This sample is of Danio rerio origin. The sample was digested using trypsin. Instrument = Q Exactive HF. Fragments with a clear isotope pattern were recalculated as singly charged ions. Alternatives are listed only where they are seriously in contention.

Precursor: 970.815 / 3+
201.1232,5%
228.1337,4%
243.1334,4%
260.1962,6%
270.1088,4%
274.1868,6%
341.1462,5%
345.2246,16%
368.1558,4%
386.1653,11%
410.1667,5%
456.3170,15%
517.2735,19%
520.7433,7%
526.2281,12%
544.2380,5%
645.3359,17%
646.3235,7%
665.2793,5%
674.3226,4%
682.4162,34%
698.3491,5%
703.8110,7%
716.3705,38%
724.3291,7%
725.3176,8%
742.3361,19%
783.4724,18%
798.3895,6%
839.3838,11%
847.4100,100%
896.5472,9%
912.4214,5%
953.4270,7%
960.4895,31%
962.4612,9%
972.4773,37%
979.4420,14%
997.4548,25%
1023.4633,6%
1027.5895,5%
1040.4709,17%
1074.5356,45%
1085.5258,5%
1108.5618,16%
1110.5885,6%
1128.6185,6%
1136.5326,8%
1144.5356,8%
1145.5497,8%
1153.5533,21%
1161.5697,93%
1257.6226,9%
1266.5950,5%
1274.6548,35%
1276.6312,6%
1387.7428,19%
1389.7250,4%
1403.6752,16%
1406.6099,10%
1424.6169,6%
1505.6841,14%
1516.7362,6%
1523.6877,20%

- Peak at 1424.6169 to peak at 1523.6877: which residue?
  The gap amounts to 99.0708; the matching residue is valine (V) at residue mass 99.0684.

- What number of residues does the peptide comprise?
  30 residues in total.

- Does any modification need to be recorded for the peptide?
  The answer is no.

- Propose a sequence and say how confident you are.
    SAPSSNPTPSAPGDASVILSNIMAQGDAVR [0.99]

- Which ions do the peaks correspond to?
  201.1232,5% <int LS>
228.1337,4% <a3>
243.1334,4% <n/a>
260.1962,6% <n/a>
270.1088,4% <int PGD>
274.1868,6% <y2>
341.1462,5% <int APGD>
345.2246,16% <y3>
368.1558,4% <n/a>
386.1653,11% <int PSSN>
410.1667,5% <n/a>
456.3170,15% <n/a>
517.2735,19% <y5>
520.7433,7% <n/a>
526.2281,12% <b6-18>
544.2380,5% <b6>
645.3359,17% <y6>
646.3235,7% <n/a>
665.2793,5% <n/a>
674.3226,4% <n/a>
682.4162,34% <n/a>
698.3491,5% <y7-18>
703.8110,7% <n/a>
716.3705,38% <y7>
724.3291,7% <b8-18>
725.3176,8% <b8-17>
742.3361,19% <b8>
783.4724,18% <n/a>
798.3895,6% <n/a>
839.3838,11% <b9>
847.4100,100% <y8>
896.5472,9% <n/a>
912.4214,5% <n/a>
953.4270,7% <n/a>
960.4895,31% <y9>
962.4612,9% <n/a>
972.4773,37% <n/a>
979.4420,14% <b11-18>
997.4548,25% <b11>
1023.4633,6% <n/a>
1027.5895,5% <n/a>
1040.4709,17% <n/a>
1074.5356,45% <y10>
1085.5258,5% <n/a>
1108.5618,16% <n/a>
1110.5885,6% <n/a>
1128.6185,6% <n/a>
1136.5326,8% <n/a>
1144.5356,8% <y11-17>
1145.5497,8% <n/a>
1153.5533,21% <n/a>
1161.5697,93% <y11>
1257.6226,9% <y12-17>
1266.5950,5% <n/a>
1274.6548,35% <y12>
1276.6312,6% <n/a>
1387.7428,19% <y13>
1389.7250,4% <n/a>
1403.6752,16% <y29-17^2+>
1406.6099,10% <b16-18>
1424.6169,6% <b16>
1505.6841,14% <b17-18>
1516.7362,6% <n/a>
1523.6877,20% <b17>

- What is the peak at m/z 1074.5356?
  At m/z 1074.5356 the ion is y10, which denotes the last 10 residues (NIMAQGDAVR), charge 1+.

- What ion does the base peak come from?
  m/z 847.4100 is identified as y8, representing the last 8 residues (MAQGDAVR), charge 1+.

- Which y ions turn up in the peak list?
  y2, y3, y5, y6, y7, y8, y9, y10, y11, y12 and y13.

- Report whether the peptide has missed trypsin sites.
  Zero missed sites.